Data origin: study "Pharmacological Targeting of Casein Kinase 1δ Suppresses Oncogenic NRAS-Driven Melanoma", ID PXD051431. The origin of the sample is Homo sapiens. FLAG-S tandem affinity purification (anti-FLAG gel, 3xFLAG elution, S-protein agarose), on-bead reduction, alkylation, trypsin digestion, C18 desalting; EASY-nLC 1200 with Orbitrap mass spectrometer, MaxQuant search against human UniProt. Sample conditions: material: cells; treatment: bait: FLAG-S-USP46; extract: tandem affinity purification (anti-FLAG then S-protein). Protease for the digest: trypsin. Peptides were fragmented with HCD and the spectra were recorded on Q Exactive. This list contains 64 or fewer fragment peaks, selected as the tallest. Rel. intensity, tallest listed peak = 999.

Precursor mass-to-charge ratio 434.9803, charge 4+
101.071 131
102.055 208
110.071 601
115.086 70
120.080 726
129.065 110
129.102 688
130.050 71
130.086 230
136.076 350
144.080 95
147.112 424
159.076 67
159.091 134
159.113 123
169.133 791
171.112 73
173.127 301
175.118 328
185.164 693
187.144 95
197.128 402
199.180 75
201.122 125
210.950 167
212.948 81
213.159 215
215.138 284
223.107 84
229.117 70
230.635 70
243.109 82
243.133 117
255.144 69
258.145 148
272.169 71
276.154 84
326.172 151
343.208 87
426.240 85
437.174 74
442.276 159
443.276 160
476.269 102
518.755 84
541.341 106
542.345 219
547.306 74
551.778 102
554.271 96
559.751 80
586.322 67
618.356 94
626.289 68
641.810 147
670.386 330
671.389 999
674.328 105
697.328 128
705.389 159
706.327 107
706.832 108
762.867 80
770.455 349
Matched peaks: 102.055 (immonium E), 110.071 (immonium H), 129.102 (y_1-H2O), 130.086 (y_1-NH3), 147.112 (y_1), 185.164 (a_2), 213.159 (b_2), 258.145 (y_2-H2O), 276.154 (y_2), 476.269 (y_4), 518.755 (y_9(2+)), 547.306 (y_5), 641.810 (y_11(2+)), 674.328 (y_12-CH4SO(2+)), 697.328 (y_12-H2O(2+)), 706.327 (y_12(2+)), 706.832 (y_12(2+) iso1), 762.867 (y_13(2+))
Plausible peptides:
1) LVLEM[+15.9949]VHHNTASLEK, 99%
Modifications: oxidation on M5
Calculated monoisotopic mass: 1735.8927 Da
Error: -0.4 ppm
Share of listed intensity explained: 33%
Cleavages seen: 8 of 14
Protein: Tyrosine-protein kinase BAZ1B (BAZ1B, Q9UIG0)
Organism: Homo sapiens